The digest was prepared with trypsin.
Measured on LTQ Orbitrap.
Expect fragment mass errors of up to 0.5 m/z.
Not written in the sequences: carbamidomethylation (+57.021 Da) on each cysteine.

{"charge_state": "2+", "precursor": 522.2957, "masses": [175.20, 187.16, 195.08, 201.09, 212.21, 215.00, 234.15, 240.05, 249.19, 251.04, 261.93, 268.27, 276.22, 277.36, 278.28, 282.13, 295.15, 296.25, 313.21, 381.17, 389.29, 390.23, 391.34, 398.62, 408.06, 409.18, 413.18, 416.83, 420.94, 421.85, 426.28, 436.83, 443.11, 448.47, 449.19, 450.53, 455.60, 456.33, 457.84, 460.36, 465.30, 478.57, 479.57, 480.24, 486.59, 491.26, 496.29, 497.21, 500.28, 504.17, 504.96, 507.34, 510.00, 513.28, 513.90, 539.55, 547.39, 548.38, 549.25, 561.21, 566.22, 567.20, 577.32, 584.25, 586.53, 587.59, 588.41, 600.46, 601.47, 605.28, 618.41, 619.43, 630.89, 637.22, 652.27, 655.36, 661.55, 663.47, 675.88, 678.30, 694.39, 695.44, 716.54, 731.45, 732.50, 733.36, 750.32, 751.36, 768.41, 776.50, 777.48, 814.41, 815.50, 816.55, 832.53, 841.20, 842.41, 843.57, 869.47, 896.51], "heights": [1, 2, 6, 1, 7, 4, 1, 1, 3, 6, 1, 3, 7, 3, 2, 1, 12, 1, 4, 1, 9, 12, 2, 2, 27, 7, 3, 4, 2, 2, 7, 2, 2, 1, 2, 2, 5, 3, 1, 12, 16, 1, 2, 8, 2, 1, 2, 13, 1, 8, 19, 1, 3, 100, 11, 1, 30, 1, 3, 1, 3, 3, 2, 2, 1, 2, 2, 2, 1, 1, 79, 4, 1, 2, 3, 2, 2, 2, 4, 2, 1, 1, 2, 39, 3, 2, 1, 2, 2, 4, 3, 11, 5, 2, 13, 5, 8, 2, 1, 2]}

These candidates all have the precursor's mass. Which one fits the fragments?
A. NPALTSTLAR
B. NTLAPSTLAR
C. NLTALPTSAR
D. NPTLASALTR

Selected: D, NPTLASALTR. Matched b and y ions: 11 for A, 7 for B, 6 for C and 18 for D.

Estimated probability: 0.99
Peak identities: 276.22 -> y_2 | 389.29 -> y_3 | 460.36 -> y_4 | 547.39 -> y_5 | 618.41 -> y_6 | 731.45 -> y_7 | 832.53 -> y_8 | 416.83 -> y_8(2+) | 465.30 -> y_9(2+) | 212.21 -> b_2 | 313.21 -> b_3 | 426.28 -> b_4 | 497.21 -> b_5 | 655.36 -> b_7 | 768.41 -> b_8 | 600.46 -> y_6-18 | 195.08 -> b_2-17 | 295.15 -> b_3-18 | 480.24 -> b_5-17 | 513.28 -> precursor-18(2+) | 548.38 -> y_5 iso1 | 619.43 -> y_6 iso1 | 732.50 -> y_7 iso1